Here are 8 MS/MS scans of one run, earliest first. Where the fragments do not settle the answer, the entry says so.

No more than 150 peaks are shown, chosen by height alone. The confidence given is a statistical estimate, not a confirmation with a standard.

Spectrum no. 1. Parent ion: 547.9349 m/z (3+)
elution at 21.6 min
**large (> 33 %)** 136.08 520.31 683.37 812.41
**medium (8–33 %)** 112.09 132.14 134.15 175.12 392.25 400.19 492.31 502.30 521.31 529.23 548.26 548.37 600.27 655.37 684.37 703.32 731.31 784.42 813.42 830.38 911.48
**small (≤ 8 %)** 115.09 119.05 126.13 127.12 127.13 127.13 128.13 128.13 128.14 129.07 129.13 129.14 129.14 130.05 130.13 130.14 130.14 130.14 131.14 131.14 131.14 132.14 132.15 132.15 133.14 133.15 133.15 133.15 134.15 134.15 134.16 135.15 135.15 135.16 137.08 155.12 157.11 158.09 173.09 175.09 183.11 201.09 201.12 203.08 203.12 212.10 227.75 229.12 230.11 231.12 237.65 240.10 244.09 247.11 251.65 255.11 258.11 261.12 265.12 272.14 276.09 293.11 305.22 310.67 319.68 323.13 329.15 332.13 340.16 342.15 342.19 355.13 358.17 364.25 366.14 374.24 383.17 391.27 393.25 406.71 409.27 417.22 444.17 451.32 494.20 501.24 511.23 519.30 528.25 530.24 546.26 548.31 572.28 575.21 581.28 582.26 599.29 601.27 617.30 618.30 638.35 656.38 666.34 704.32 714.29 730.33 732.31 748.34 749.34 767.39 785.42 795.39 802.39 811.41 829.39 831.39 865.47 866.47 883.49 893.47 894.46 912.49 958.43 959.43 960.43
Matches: not identified

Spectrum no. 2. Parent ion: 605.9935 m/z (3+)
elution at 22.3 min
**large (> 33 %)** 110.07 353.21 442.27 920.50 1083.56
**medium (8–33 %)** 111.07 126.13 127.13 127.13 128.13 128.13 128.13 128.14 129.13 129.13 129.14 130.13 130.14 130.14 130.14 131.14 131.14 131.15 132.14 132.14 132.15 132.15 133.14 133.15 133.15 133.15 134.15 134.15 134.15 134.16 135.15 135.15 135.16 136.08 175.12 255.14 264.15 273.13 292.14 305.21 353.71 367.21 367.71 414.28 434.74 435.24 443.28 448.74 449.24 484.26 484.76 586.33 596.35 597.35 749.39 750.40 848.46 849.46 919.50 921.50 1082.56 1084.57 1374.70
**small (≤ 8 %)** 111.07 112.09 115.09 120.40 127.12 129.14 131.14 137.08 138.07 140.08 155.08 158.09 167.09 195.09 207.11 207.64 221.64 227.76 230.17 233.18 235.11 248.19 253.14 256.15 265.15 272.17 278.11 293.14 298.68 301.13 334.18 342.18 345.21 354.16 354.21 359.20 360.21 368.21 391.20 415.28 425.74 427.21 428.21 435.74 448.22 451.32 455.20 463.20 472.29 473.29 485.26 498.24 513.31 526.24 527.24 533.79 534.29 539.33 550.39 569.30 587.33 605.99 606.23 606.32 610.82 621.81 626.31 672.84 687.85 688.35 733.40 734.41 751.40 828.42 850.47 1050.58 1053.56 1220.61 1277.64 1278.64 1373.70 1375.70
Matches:
1) (tmtpro)-HPGHYAVYNLSPR via the M+1 peak [firm]
Calculated monoisotopic mass: 1813.9548 Da
Explained intensity: 85%
Protein match: Cyclin-G-associated kinase (GAK, O14976)
Order taken from the database: none
Peak labels: 175.12 = y1 | 272.17 = y2 | 359.20 = y3 | 472.29 = y4 | 586.33 = y5 | 749.39 = y6 | 848.46 = y7 | 919.50 = y8 | 1082.56 = y9 | 1373.70 = y12 | 442.27 = b1 | 221.64 = b1(2+) | 539.33 = b2 | 596.35 = b3 | 298.68 = b3(2+) | 733.40 = b4 | 367.21 = b4(2+) | 448.74 = b5(2+) | 484.26 = b6(2+) | 533.79 = b7(2+) | 158.09 = y1-NH3 | 255.14 = y2-NH3 | 342.18 = y3-NH3 | 569.30 = y5-NH3 | 414.28 = a1 | 155.08 = internal-PG | 167.09 = internal-GH-CO | 195.09 = internal-GH | 207.11 = internal-YA-CO | 235.11 = internal-YA | 273.13 = internal-HY-CO | 278.11 = internal-YN | 292.14 = internal-PGH | 301.13 = internal-HY | 334.18 = internal-YAV | 391.20 = internal-YNL | 448.22 = internal-AVYN | 455.20 = internal-PGHY | 526.24 = internal-PGHYA | 110.07 = Imm-H | 112.09 = Imm-R-NH3 | 136.08 = Imm-Y | 305.21 = whole tag | 126.13 = reporter ion | 127.12 = reporter ion | 127.13 = reporter ion | 127.13 = reporter ion | 128.13 = reporter ion | 128.13 = reporter ion | 128.13 = reporter ion | 128.14 = reporter ion | 129.13 = reporter ion | 129.13 = reporter ion | 129.14 = reporter ion | 129.14 = reporter ion | 130.13 = reporter ion | 130.14 = reporter ion | 130.14 = reporter ion | 130.14 = reporter ion | 131.14 = reporter ion | 131.14 = reporter ion | 131.14 = reporter ion | 131.15 = reporter ion | 132.14 = reporter ion | 132.14 = reporter ion | 132.15 = reporter ion | 132.15 = reporter ion | 133.14 = reporter ion | 133.15 = reporter ion | 133.15 = reporter ion | 133.15 = reporter ion | 134.15 = reporter ion | 134.15 = reporter ion | 134.15 = reporter ion | 134.16 = reporter ion | 135.15 = reporter ion | 135.15 = reporter ion | 135.16 = reporter ion | 111.07 = Imm-H isotope | 137.08 = Imm-Y isotope | 256.15 = y2-NH3 isotope | 293.14 = internal-PGH isotope | 360.21 = y3 isotope | 367.71 = b4(2+) isotope | 368.21 = b4(2+) 2nd isotope | 415.28 = a1 isotope | 443.28 = b1 isotope | 449.24 = b5(2+) isotope | 473.29 = y4 isotope | 484.76 = b6(2+) isotope | 485.26 = b6(2+) 2nd isotope | 527.24 = internal-PGHYA isotope | 534.29 = b7(2+) isotope | 587.33 = y5 isotope | 597.35 = b3 isotope | 734.41 = b4 isotope | 750.40 = y6 isotope | 751.40 = y6 2nd isotope | 849.46 = y7 isotope | 850.47 = y7 2nd isotope | 920.50 = y8 isotope | 921.50 = y8 2nd isotope | 1083.56 = y9 isotope | 1084.57 = y9 2nd isotope | 1374.70 = y12 isotope | 1375.70 = y12 2nd isotope

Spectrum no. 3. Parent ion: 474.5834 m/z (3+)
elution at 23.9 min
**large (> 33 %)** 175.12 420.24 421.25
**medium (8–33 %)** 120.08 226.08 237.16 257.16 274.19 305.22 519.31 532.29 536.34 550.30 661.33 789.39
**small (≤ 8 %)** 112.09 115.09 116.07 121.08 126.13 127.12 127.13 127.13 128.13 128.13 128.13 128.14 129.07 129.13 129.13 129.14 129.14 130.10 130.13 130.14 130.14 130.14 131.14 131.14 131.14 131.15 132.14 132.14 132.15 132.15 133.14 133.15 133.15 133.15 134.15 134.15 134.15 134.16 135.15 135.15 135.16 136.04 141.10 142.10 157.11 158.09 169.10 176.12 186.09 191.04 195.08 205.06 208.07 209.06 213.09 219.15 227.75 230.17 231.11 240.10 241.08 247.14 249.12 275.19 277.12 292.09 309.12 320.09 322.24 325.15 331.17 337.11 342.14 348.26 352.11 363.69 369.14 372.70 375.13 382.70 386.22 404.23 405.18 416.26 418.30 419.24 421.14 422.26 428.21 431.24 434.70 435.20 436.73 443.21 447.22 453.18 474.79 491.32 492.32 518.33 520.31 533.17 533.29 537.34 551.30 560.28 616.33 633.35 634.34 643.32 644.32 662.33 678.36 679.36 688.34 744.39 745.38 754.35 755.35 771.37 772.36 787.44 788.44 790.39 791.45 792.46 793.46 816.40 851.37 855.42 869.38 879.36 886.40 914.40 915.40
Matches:
1) (tmtpro)-DVNQ(-nh3)QEFVR [fair]
2) (tmtpro)-DVNQQ(-nh3)EFVR [speculative]
Peak labels (best match): 175.12 = y1 | 274.19 = y2 | 421.25 = y3 | 550.30 = y4 | 678.36 = y5 | 789.39 = y6 | 420.24 = b1 | 519.31 = b2 | 633.35 = b3 | 744.39 = b4 | 157.11 = y1-H2O | 158.09 = y1-NH3 | 257.16 = y2-NH3 | 404.23 = y3-NH3 | 532.29 = y4-H2O | 661.33 = y5-NH3 | 331.17 = y5-NH3(2+) | 772.36 = y6-NH3 | 886.40 = y7-NH3 | 443.21 = y7-H2O(2+) | 616.33 = b3-NH3 | 855.42 = b5-NH3 | 491.32 = a2 | 219.15 = internal-FV-CO | 226.08 = internal-NQ(-nh3) | 240.10 = internal-Q(-nh3)Q | 247.14 = internal-FV | 249.12 = internal-EF-CO | 277.12 = internal-EF | 325.15 = internal-VNQ(-nh3) | 369.14 = internal-Q(-nh3)QE | 112.09 = Imm-R-NH3 | 120.08 = Imm-F | 305.22 = whole tag | 126.13 = reporter ion | 127.12 = reporter ion | 127.13 = reporter ion | 127.13 = reporter ion | 128.13 = reporter ion | 128.13 = reporter ion | 128.13 = reporter ion | 128.14 = reporter ion | 129.13 = reporter ion | 129.13 = reporter ion | 129.14 = reporter ion | 129.14 = reporter ion | 130.13 = reporter ion | 130.14 = reporter ion | 130.14 = reporter ion | 130.14 = reporter ion | 131.14 = reporter ion | 131.14 = reporter ion | 131.14 = reporter ion | 131.15 = reporter ion | 132.14 = reporter ion | 132.14 = reporter ion | 132.15 = reporter ion | 132.15 = reporter ion | 133.14 = reporter ion | 133.15 = reporter ion | 133.15 = reporter ion | 133.15 = reporter ion | 134.15 = reporter ion | 134.15 = reporter ion | 134.15 = reporter ion | 134.16 = reporter ion | 135.15 = reporter ion | 135.15 = reporter ion | 135.16 = reporter ion | 121.08 = Imm-F isotope | 176.12 = y1 isotope | 275.19 = y2 isotope | 422.26 = y3 isotope | 492.32 = a2 isotope | 520.31 = b2 isotope | 533.29 = y4-H2O isotope | 551.30 = y4 isotope | 662.33 = y5-NH3 isotope | 679.36 = y5 isotope | 790.39 = y6 isotope

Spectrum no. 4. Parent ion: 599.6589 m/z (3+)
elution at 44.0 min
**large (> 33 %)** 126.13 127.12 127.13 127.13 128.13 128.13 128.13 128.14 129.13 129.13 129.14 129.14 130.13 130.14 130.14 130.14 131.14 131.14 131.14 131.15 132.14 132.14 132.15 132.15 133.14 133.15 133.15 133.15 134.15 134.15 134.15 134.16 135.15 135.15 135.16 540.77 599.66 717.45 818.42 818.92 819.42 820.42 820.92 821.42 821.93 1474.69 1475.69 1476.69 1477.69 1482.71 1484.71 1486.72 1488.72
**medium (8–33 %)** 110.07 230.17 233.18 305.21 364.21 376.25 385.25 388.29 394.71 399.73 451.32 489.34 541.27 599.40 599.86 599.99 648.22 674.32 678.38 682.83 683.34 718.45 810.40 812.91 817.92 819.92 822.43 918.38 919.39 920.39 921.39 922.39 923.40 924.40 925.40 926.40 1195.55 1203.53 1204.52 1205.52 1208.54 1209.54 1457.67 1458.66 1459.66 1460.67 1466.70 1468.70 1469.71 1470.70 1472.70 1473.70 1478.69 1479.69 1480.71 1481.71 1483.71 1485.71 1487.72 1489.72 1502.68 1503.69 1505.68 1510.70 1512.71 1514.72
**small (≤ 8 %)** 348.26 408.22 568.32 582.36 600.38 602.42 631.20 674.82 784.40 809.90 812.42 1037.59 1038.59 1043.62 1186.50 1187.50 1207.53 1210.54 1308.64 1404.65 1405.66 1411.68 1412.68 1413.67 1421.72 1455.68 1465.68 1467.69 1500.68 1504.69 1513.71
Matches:
1) (tmtpro)-ALIDYENSNK(tmtpro), carrying a sodium ion in place of a proton (+21.982 Da) at an undetermined site [speculative]
Peak labels: 451.32 = y1 | 540.77 = y6(2+) | 1195.55 = y7 | 1308.64 = y8 | 1421.72 = y9 | 376.25 = b1 | 489.34 = b2 | 602.42 = b3 | 717.45 = b4 | 348.26 = a1 | 599.66 = precursor(3+) | 305.21 = whole tag | 126.13 = reporter ion | 127.12 = reporter ion | 127.13 = reporter ion | 127.13 = reporter ion | 128.13 = reporter ion | 128.13 = reporter ion | 128.13 = reporter ion | 128.14 = reporter ion | 129.13 = reporter ion | 129.13 = reporter ion | 129.14 = reporter ion | 129.14 = reporter ion | 130.13 = reporter ion | 130.14 = reporter ion | 130.14 = reporter ion | 130.14 = reporter ion | 131.14 = reporter ion | 131.14 = reporter ion | 131.14 = reporter ion | 131.15 = reporter ion | 132.14 = reporter ion | 132.14 = reporter ion | 132.15 = reporter ion | 132.15 = reporter ion | 133.14 = reporter ion | 133.15 = reporter ion | 133.15 = reporter ion | 133.15 = reporter ion | 134.15 = reporter ion | 134.15 = reporter ion | 134.15 = reporter ion | 134.16 = reporter ion | 135.15 = reporter ion | 135.15 = reporter ion | 135.16 = reporter ion | 541.27 = y6(2+) isotope | 599.99 = precursor(3+) isotope | 718.45 = b4 isotope

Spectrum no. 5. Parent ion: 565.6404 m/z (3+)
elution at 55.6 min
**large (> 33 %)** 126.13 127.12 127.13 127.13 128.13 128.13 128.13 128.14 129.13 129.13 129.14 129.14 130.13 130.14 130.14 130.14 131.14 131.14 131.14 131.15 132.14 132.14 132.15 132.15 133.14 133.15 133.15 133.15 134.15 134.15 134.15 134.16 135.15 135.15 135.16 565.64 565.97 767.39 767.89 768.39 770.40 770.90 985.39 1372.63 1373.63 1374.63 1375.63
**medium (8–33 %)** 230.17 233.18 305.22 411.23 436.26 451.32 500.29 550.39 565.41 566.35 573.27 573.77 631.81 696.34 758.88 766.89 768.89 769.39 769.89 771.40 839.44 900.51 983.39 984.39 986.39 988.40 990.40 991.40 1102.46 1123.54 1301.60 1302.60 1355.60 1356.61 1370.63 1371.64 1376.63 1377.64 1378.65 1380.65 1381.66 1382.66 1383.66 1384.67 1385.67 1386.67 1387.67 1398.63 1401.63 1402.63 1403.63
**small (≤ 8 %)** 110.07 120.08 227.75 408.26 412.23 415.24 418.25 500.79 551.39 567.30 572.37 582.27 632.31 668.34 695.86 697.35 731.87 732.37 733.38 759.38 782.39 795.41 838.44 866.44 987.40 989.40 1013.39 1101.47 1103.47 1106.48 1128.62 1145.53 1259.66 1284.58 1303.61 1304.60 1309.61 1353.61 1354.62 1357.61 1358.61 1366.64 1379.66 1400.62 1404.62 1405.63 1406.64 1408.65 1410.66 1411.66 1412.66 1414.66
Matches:
1) (tmtpro)-MMEVAAADVK(tmtpro) and a sodium ion in place of a proton (+21.982 Da), position not fixed by the fragments [tentative]
Peak labels: 451.32 = y1 | 550.39 = y2 | 415.24 = y5(2+) | 900.51 = y6 | 500.29 = y7(2+) | 1128.62 = y8 | 1259.66 = y9 | 436.26 = b1 | 567.30 = b2 | 696.34 = b3 | 795.41 = b4 | 866.44 = b5 | 1145.53 = b8 | 408.26 = a1 | 668.34 = a3 | 565.64 = precursor(3+) | 305.22 = whole tag | 126.13 = reporter ion | 127.12 = reporter ion | 127.13 = reporter ion | 127.13 = reporter ion | 128.13 = reporter ion | 128.13 = reporter ion | 128.13 = reporter ion | 128.14 = reporter ion | 129.13 = reporter ion | 129.13 = reporter ion | 129.14 = reporter ion | 129.14 = reporter ion | 130.13 = reporter ion | 130.14 = reporter ion | 130.14 = reporter ion | 130.14 = reporter ion | 131.14 = reporter ion | 131.14 = reporter ion | 131.14 = reporter ion | 131.15 = reporter ion | 132.14 = reporter ion | 132.14 = reporter ion | 132.15 = reporter ion | 132.15 = reporter ion | 133.14 = reporter ion | 133.15 = reporter ion | 133.15 = reporter ion | 133.15 = reporter ion | 134.15 = reporter ion | 134.15 = reporter ion | 134.15 = reporter ion | 134.16 = reporter ion | 135.15 = reporter ion | 135.15 = reporter ion | 135.16 = reporter ion | 500.79 = y7(2+) isotope | 551.39 = y2 isotope | 565.97 = precursor(3+) isotope | 697.35 = b3 isotope

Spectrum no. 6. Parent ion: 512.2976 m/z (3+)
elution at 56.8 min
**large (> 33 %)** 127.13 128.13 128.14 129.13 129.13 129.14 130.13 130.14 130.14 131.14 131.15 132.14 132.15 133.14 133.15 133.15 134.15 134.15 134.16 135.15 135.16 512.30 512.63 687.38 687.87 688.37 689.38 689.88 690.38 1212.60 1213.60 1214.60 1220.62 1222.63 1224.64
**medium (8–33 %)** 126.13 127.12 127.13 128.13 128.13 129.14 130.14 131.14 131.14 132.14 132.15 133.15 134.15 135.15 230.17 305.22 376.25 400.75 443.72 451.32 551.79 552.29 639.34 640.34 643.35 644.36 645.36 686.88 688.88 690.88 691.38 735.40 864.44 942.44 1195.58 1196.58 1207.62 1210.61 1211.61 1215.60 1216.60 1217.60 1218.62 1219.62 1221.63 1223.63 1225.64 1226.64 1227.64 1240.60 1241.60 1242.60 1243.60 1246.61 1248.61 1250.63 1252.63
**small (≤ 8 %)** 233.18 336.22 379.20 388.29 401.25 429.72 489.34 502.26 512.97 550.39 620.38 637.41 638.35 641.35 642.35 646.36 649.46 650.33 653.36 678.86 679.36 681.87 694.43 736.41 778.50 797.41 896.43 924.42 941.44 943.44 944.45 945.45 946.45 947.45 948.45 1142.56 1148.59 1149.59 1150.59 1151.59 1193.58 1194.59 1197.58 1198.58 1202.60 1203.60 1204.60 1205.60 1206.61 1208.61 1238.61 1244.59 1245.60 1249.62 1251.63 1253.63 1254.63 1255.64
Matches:
1) (tmtpro)-ALMDEVVK(tmtpro) plus a sodium ion in place of a proton (+21.982 Da), site not determined [tentative]
Peak labels: 451.32 = y1 | 550.39 = y2 | 649.46 = y3 | 778.50 = y4 | 376.25 = b1 | 489.34 = b2 | 620.38 = b3 | 512.30 = precursor(3+) | 305.22 = whole tag | 126.13 = reporter ion | 127.12 = reporter ion | 127.13 = reporter ion | 127.13 = reporter ion | 128.13 = reporter ion | 128.13 = reporter ion | 128.13 = reporter ion | 128.14 = reporter ion | 129.13 = reporter ion | 129.13 = reporter ion | 129.14 = reporter ion | 129.14 = reporter ion | 130.13 = reporter ion | 130.14 = reporter ion | 130.14 = reporter ion | 130.14 = reporter ion | 131.14 = reporter ion | 131.14 = reporter ion | 131.14 = reporter ion | 131.15 = reporter ion | 132.14 = reporter ion | 132.14 = reporter ion | 132.15 = reporter ion | 132.15 = reporter ion | 133.14 = reporter ion | 133.15 = reporter ion | 133.15 = reporter ion | 133.15 = reporter ion | 134.15 = reporter ion | 134.15 = reporter ion | 134.15 = reporter ion | 134.16 = reporter ion | 135.15 = reporter ion | 135.15 = reporter ion | 135.16 = reporter ion | 512.63 = precursor(3+) isotope | 512.97 = precursor(3+) 2nd isotope

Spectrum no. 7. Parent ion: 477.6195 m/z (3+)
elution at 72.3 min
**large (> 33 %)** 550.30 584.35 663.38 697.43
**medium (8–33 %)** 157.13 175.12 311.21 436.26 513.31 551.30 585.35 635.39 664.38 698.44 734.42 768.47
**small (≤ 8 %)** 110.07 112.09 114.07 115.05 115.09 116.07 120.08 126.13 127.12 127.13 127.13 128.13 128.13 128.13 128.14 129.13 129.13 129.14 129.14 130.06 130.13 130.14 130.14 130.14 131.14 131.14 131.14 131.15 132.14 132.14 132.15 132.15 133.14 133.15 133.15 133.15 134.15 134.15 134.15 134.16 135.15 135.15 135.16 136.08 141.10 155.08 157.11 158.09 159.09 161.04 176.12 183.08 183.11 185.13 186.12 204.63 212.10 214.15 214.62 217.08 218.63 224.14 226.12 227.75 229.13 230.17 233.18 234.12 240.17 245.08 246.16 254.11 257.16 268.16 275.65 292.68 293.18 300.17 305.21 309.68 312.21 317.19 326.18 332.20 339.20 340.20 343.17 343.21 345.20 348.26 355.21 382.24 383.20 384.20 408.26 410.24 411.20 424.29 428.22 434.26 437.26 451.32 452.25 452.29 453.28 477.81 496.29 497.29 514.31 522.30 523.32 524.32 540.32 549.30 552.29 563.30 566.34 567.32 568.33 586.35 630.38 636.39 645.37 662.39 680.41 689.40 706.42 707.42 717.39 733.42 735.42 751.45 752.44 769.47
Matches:
1) (tmtpro)-MNLAIALT(-h2o)AAR [good]
Calculated monoisotopic mass: 1429.8400 Da
Precursor mass error: -2.3 ppm
Explained intensity: 86%
Protein match: Glycerol-3-phosphate dehydrogenase, mitochondrial (GPD2, P43304)
Order taken from the database: L7-T8
Peak labels: 175.12 = y1 | 246.16 = y2 | 317.19 = y3 | 513.31 = y5 | 257.16 = y5(2+) | 584.35 = y6 | 292.68 = y6(2+) | 697.43 = y7 | 768.47 = y8 | 436.26 = b1 | 550.30 = b2 | 663.38 = b3 | 734.42 = b4 | 157.11 = y1-H2O | 158.09 = y1-NH3 | 229.13 = y2-NH3 | 300.17 = y3-NH3 | 383.20 = y4-NH3 | 496.29 = y5-NH3 | 566.34 = y6-H2O | 567.32 = y6-NH3 | 680.41 = y7-NH3 | 751.45 = y8-NH3 | 645.37 = b3-H2O | 717.39 = b4-NH3 | 408.26 = a1 | 522.30 = a2 | 635.39 = a3 | 706.42 = a4 | 155.08 = internal-T(-h2o)A | 157.13 = internal-LA-CO | 185.13 = internal-LA | 226.12 = internal-T(-h2o)AA | 268.16 = internal-ALT(-h2o) | 339.20 = internal-ALT(-h2o)A | 112.09 = Imm-R-NH3 | 305.21 = whole tag | 126.13 = reporter ion | 127.12 = reporter ion | 127.13 = reporter ion | 127.13 = reporter ion | 128.13 = reporter ion | 128.13 = reporter ion | 128.13 = reporter ion | 128.14 = reporter ion | 129.13 = reporter ion | 129.13 = reporter ion | 129.14 = reporter ion | 129.14 = reporter ion | 130.13 = reporter ion | 130.14 = reporter ion | 130.14 = reporter ion | 130.14 = reporter ion | 131.14 = reporter ion | 131.14 = reporter ion | 131.14 = reporter ion | 131.15 = reporter ion | 132.14 = reporter ion | 132.14 = reporter ion | 132.15 = reporter ion | 132.15 = reporter ion | 133.14 = reporter ion | 133.15 = reporter ion | 133.15 = reporter ion | 133.15 = reporter ion | 134.15 = reporter ion | 134.15 = reporter ion | 134.15 = reporter ion | 134.16 = reporter ion | 135.15 = reporter ion | 135.15 = reporter ion | 135.16 = reporter ion | 176.12 = y1 isotope | 293.18 = y6(2+) isotope | 340.20 = internal-ALT(-h2o)A isotope | 384.20 = y4-NH3 isotope | 437.26 = b1 isotope | 497.29 = y5-NH3 isotope | 514.31 = y5 isotope | 551.30 = b2 isotope | 568.33 = y6-NH3 isotope | 585.35 = y6 isotope | 586.35 = y6 2nd isotope | 636.39 = a3 isotope | 664.38 = b3 isotope | 698.44 = y7 isotope | 707.42 = a4 isotope | 735.42 = b4 isotope | 769.47 = y8 isotope

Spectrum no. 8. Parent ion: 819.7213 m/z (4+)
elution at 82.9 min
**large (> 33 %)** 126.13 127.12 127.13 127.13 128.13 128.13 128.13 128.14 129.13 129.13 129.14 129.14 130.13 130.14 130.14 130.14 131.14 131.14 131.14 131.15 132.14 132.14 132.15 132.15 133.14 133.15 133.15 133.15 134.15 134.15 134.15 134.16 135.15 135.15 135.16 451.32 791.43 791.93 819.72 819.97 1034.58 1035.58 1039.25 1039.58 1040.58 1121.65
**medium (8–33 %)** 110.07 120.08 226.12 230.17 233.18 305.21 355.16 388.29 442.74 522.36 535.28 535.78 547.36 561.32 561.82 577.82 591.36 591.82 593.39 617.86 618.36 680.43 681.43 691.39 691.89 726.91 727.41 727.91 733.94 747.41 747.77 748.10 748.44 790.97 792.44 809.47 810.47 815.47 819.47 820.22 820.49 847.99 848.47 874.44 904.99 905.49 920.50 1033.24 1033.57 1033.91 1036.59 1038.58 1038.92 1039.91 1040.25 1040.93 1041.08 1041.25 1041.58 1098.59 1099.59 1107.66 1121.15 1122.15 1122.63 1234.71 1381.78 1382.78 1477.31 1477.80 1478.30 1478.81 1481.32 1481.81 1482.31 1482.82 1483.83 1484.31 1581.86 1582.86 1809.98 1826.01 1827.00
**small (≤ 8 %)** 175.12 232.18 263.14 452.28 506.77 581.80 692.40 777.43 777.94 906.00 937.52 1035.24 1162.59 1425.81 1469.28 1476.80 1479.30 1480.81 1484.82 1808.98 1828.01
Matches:
1) (tmtpro)-FRPLSSELFAELNK(tmtpro)PQESAAK(tmtpro) via the M+1 peak [firm]
Calculated monoisotopic mass: 3273.8543 Da
Explained intensity: 78%
Protein match: Origin recognition complex subunit 1 (ORC1, Q13415)
Order taken from the database: R2-E7
Peak labels: 451.32 = y1 | 522.36 = y2 | 593.39 = y3 | 680.43 = y4 | 809.47 = y5 | 937.52 = y6 | 1034.58 = y7 | 733.94 = y8(2+) | 790.97 = y9(2+) | 452.28 = b1 | 561.32 = b7(2+) | 1234.71 = b8 | 617.86 = b8(2+) | 1381.78 = b9 | 691.39 = b9(2+) | 726.91 = b10(2+) | 1581.86 = b11 | 791.43 = b11(2+) | 1808.98 = b13 | 904.99 = b13(2+) | 1121.15 = b14(2+) | 747.77 = b14(3+) | 920.50 = y6-NH3 | 591.36 = b2-NH3 | 819.47 = precursor(4+) | 226.12 = internal-PQ | 355.16 = internal-PQE | 120.08 = Imm-F | 305.21 = whole tag | 126.13 = reporter ion | 127.12 = reporter ion | 127.13 = reporter ion | 127.13 = reporter ion | 128.13 = reporter ion | 128.13 = reporter ion | 128.13 = reporter ion | 128.14 = reporter ion | 129.13 = reporter ion | 129.13 = reporter ion | 129.14 = reporter ion | 129.14 = reporter ion | 130.13 = reporter ion | 130.14 = reporter ion | 130.14 = reporter ion | 130.14 = reporter ion | 131.14 = reporter ion | 131.14 = reporter ion | 131.14 = reporter ion | 131.15 = reporter ion | 132.14 = reporter ion | 132.14 = reporter ion | 132.15 = reporter ion | 132.15 = reporter ion | 133.14 = reporter ion | 133.15 = reporter ion | 133.15 = reporter ion | 133.15 = reporter ion | 134.15 = reporter ion | 134.15 = reporter ion | 134.15 = reporter ion | 134.16 = reporter ion | 135.15 = reporter ion | 135.15 = reporter ion | 135.16 = reporter ion | 561.82 = b7(2+) isotope | 618.36 = b8(2+) isotope | 681.43 = y4 isotope | 691.89 = b9(2+) isotope | 692.40 = b9(2+) 2nd isotope | 727.41 = b10(2+) isotope | 727.91 = b10(2+) 2nd isotope | 748.10 = b14(3+) isotope | 748.44 = b14(3+) 2nd isotope | 791.93 = b11(2+) isotope | 792.44 = b11(2+) 2nd isotope | 810.47 = y5 isotope | 819.72 = precursor(4+) isotope | 819.97 = precursor(4+) 2nd isotope | 820.22 = precursor(4+) 3rd isotope | 905.49 = b13(2+) isotope | 906.00 = b13(2+) 2nd isotope | 1035.58 = y7 isotope | 1036.59 = y7 2nd isotope | 1121.65 = b14(2+) isotope | 1122.15 = b14(2+) 2nd isotope | 1382.78 = b9 isotope | 1582.86 = b11 isotope | 1809.98 = b13 isotope

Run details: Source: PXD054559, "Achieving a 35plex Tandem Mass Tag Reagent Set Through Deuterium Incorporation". Sample organism: Homo sapiens. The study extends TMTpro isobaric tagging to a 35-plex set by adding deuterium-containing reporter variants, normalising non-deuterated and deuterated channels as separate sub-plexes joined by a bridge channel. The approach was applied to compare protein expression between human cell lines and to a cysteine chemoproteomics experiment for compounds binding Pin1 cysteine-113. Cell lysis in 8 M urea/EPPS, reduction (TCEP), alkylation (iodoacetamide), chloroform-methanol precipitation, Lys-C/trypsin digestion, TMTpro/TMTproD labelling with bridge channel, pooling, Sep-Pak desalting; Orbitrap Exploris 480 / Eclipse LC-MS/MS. Conditions of this sample: material: cells. Proteolytic enzyme: trypsin. Which fragmentation method? HCD.